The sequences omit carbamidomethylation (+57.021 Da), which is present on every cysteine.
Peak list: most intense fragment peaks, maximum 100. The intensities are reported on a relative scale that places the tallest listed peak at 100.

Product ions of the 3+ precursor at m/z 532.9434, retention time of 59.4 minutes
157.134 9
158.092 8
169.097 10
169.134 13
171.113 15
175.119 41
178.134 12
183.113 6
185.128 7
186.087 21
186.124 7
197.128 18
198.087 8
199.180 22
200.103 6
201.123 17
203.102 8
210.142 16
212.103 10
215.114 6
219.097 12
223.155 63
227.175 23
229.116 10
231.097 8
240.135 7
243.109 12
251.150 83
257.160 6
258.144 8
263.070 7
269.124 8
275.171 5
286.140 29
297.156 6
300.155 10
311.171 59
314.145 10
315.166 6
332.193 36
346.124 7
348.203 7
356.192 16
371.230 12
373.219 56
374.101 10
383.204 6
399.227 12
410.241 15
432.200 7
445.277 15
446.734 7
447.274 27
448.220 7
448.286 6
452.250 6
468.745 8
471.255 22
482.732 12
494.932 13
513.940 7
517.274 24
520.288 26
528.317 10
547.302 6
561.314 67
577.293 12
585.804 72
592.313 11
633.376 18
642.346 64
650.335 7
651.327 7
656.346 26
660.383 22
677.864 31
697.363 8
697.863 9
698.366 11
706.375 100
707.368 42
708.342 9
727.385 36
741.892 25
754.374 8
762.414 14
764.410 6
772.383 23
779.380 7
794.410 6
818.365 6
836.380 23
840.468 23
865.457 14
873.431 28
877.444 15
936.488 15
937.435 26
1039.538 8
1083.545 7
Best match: GGAGALHRDELFPTR (confidence 0.90)
Calculated monoisotopic mass: 1595.8168 Da; Precursor mass error: -5.3 ppm; Matched intensity: 36%; Bond coverage: 13 of 14; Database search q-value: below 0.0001
Ion assignments: 175.119 (y(1)), 373.219 (y(3)), 520.288 (y(4)), 633.376 (y(5)), 762.414 (y(6)), 877.444 (y(7)), 517.274 (y(8)^2), 585.804 (y(9)^2), 642.346 (y(10)^2), 677.864 (y(11)^2), 706.375 (y(12)^2), 471.255 (y(12)^3), 741.892 (y(13)^2), 494.932 (y(13)^3), 513.940 (y(14)^3), 186.087 (b(3)), 243.109 (b(4)), 314.145 (b(5)), 482.732 (b(10)^2), 356.192 (y(3)-NH3), 577.293 (y(9)-NH3^2), 697.863 (y(12)-NH3^2), 158.092 (a(3)), 215.114 (a(4)), 200.103 (int(AGA)), 698.366 (y(12)-NH3^2 M+1)

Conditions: Species in the dataset: Alteromonas macleodii and Ruegeria pomeroyi DSS-3. The sample: strain: DSS-3; material: cells; medium: glucose + acetate. Protease: trypsin. Instrument of acquisition: Orbitrap Fusion.